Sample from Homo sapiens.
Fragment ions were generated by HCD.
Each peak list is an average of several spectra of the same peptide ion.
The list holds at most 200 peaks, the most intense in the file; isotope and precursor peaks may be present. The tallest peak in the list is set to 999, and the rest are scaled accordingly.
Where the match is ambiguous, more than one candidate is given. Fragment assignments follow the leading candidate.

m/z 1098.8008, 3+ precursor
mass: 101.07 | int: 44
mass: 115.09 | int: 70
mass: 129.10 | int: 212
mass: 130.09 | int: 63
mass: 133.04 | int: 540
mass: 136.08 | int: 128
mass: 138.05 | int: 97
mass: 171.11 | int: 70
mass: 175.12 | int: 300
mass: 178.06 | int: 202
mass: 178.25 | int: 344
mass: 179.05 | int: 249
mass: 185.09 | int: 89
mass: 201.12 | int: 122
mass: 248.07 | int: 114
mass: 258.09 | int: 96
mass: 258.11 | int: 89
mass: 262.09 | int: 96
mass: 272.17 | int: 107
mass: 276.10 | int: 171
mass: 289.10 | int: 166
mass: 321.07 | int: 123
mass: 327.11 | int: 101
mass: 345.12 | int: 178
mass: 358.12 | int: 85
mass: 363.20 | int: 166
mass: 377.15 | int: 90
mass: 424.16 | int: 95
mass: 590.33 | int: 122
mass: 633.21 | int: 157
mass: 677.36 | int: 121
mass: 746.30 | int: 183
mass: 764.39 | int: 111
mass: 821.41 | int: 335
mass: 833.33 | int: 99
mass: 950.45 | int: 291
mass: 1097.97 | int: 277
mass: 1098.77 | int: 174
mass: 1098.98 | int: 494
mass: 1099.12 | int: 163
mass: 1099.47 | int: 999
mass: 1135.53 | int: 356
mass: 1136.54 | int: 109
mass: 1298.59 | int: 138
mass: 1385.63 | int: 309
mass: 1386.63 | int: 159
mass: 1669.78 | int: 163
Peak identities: 175.12 = y1; 363.20 = y3; 590.33 = y6; 677.36 = y7; 764.39 = y8; 821.41 = y9; 950.45 = y10; 1135.53 = y12; 1298.59 = y13; 1385.63 = y14; 1669.78 = y18; 185.09 = b2; 345.12 = b3; 633.21 = b5; 746.30 = b6; 833.33 = b7; 327.11 = b3-H2O; 171.11 = int(GI); 201.12 = int(IS); 248.07 = int(SC[Carbamidomethyl]); 258.11 = int(QE); 289.10 = int(C[Carbamidomethyl]Q); 321.07 = int(C[Carbamidomethyl]C[Carbamidomethyl]); 101.07 = imm Q; 133.04 = imm C(cam); 136.08 = imm Y; 1136.54 = y12 M+1; 1386.63 = y14 M+1
Best hit: PSC[Carbamidomethyl]C[Carbamidomethyl]QISSC[Carbamidomethyl]GTGC[Carbamidomethyl]GIGGGISYGQEGSSGAVSTR
Estimated probability: 99%
Chemical formula: C128H208N42O52S4 | Calculated mass: 3293.3806 Da | Backbone bonds with an ion: 16 of 32 | From protein: Keratin-associated protein 1-5 (KRTAP1-5, Q9BYS1) | Taxon: Homo sapiens | Order taken from the database: P1-S2, C4-Q5, S8-I15, G16-I19, G22-Q23, G28-V30, S31-T32